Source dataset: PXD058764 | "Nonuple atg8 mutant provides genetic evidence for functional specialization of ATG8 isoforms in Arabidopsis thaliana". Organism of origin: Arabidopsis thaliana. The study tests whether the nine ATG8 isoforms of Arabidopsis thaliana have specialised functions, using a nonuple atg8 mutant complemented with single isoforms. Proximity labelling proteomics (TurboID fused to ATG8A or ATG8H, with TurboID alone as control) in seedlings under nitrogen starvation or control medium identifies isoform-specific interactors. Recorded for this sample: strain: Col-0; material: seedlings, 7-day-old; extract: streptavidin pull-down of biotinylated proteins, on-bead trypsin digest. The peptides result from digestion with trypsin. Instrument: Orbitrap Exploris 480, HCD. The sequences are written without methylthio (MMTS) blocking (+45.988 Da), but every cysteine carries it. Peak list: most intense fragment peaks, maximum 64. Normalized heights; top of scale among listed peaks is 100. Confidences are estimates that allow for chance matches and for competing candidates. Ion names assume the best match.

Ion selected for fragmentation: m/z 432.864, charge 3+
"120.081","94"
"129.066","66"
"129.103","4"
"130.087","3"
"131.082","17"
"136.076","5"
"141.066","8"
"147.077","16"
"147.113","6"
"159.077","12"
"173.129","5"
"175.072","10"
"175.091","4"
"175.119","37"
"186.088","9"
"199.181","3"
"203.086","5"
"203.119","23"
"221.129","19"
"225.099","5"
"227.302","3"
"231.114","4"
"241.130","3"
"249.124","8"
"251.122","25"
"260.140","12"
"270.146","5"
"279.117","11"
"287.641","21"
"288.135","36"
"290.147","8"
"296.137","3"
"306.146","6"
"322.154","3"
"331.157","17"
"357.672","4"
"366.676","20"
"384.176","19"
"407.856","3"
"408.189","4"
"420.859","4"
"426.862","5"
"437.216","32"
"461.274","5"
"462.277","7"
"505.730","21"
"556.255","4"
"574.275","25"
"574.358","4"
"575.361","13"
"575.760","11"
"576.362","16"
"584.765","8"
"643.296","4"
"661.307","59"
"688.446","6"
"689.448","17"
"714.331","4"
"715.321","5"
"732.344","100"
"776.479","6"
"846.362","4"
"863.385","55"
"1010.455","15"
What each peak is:
175.119: y1
290.147: y2
437.216: y3
574.275: y4
287.641: y4^2+
661.307: y5
331.157: y5^2+
732.344: y6
366.676: y6^2+
863.385: y7
1010.455: y8
505.730: y8^2+
556.255: y9^2+
584.765: y10^2+
129.066: b2
186.088: b3
643.296: y5-H2O
322.154: y5-H2O^2+
714.331: y6-H2O
715.321: y6-NH3
357.672: y6-H2O^2+
846.362: y7-NH3
575.760: y10-H2O^2+
426.862: prec-H2O^3+
131.082: internal GT-CO
141.066: internal GT-H2O
159.077: internal GT
175.091: internal MA-CO
203.086: internal MA
221.129: internal TF-CO
225.099: internal SH
231.114: internal TF-H2O
249.124: internal TF
251.122: internal FM-CO
279.117: internal FM
288.135: internal GTF-H2O
296.137: internal ASH
306.146: internal GTF
120.081: immonium F
Sequence: GAGTFMASHFDR [0.99]
Modifications: none
Chemical formula: C56H81N17O17S
Calculated mass: 1295.5717 Da
Matched intensity: 80%
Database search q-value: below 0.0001
Measured neutral mass: 1295.570 Da
Termini: one end was not made by the enzyme
Residues whose order the peaks leave open: G1-A2